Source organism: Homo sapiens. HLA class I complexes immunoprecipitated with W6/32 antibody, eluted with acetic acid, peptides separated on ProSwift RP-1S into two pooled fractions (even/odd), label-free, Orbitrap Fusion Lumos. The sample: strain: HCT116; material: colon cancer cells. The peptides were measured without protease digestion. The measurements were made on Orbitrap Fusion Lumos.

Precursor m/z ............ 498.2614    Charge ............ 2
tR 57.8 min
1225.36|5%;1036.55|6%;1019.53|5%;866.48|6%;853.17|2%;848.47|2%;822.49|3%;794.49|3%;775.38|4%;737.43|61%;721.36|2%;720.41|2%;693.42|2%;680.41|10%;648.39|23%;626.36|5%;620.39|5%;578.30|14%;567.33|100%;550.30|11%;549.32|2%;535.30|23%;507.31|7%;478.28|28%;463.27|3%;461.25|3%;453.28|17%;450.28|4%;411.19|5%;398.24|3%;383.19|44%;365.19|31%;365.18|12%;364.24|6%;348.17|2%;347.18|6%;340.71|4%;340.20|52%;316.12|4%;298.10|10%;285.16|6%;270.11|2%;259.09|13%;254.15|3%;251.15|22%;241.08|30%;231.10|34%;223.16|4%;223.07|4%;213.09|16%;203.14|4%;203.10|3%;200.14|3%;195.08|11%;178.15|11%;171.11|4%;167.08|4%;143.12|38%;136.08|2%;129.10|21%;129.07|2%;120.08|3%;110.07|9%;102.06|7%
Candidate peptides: {"EEGINIHLA": "almost certain"}
Modifications: none
Elemental formula: C43H70N12O15
Monoisotopic mass: 994.5084 Da
Share of listed intensity explained: 66%
Taxon: Homo sapiens
Observed mass: 994.508 Da
Stretches of unproven order: L8-A9
Peak labels:
- 567.33: y5
- 737.43: y7
- 340.20: y3
- 143.12: internal-GI-CO
- 231.10: a2
- 365.19: internal-NIH
- 241.08: b2-H2O
- 478.28: internal-INIH
- 251.15: internal-IH
- 453.28: y4
- 259.09: b2
- 550.30: y5-NH3
- 298.10: b3-H2O
- 680.41: y6
- 110.07: immonium H
- 102.06: a1
- 285.16: internal-GIN
- 866.48: y8
- 364.24: internal-IHL
- 411.19: b4-H2O
- 775.38: b7-H2O
- 316.12: b3
- 203.14: y2
- 171.11: internal-GI
- 340.71: y6++
- 223.16: internal-IH-CO
- 398.24: internal-GINI
- 848.47: y8-H2O
- 720.41: y7-NH3